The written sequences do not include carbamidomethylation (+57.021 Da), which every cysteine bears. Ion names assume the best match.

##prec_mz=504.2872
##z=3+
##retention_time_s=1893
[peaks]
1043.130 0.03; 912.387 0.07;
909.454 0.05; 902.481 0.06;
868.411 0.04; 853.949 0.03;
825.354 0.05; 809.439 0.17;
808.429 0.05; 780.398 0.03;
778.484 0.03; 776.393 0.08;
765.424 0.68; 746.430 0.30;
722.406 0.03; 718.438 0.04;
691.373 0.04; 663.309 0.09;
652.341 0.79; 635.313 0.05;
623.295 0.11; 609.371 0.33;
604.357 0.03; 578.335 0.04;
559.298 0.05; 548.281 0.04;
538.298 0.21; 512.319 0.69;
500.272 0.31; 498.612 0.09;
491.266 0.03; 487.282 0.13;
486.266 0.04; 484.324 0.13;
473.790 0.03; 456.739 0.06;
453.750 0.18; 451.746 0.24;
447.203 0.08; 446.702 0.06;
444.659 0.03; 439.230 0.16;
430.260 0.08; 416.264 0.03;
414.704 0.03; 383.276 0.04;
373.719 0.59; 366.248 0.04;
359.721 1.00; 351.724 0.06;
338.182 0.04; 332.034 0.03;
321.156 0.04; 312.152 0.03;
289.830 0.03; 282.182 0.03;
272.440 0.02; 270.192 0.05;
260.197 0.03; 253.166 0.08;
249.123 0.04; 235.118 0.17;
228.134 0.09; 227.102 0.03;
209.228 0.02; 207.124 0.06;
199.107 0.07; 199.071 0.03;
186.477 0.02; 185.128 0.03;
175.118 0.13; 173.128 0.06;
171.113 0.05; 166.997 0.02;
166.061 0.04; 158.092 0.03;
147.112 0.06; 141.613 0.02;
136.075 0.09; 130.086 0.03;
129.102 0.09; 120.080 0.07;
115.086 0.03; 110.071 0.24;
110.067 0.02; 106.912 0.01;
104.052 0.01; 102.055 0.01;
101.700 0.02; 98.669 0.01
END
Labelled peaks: y1 175.118, y2 338.182, y3 439.230, y4 538.298, y5 652.341, y6 765.424, y7 902.481, y7++ 451.746, y8++ 500.272, b2 270.192, b3 383.276, b4 512.319, b5 609.371, b6 746.430, b6++ 373.719, b7++ 430.260, b8++ 487.282, y1-NH3 158.092, y2-NH3 321.156, y5-NH3 635.313, y8-H2O++ 491.266, b2-NH3 253.166, b3-NH3 366.248, b10-H2O++ 578.335, a4 484.324, a6 718.438, prec-NH3+++ 498.612, int(EP-CO) 199.107, int(PH-CO) 207.124, int(EP) 227.102, int(LN) 228.134, int(PH) 235.118, immonium E 102.055, immonium H 110.071, immonium Y 136.075
Interpretation: LRLEPHLNVTYR
Match confidence: 99%
Mods: none
Chemical formula: C68H111N21O18
Bonds covered: 10 of 11
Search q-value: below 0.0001
Precursor neutral mass: 1509.840 Da
Order not fixed by the main ion series: L1-R2

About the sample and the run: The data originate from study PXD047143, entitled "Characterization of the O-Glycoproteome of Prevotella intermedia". This one is from Prevotella intermedia ATCC 25611 = DSM 20706. Sample conditions: strain: ATCC 25611. Proteins were proteolysed with trypsin. The measurements were made on Orbitrap Fusion Lumos.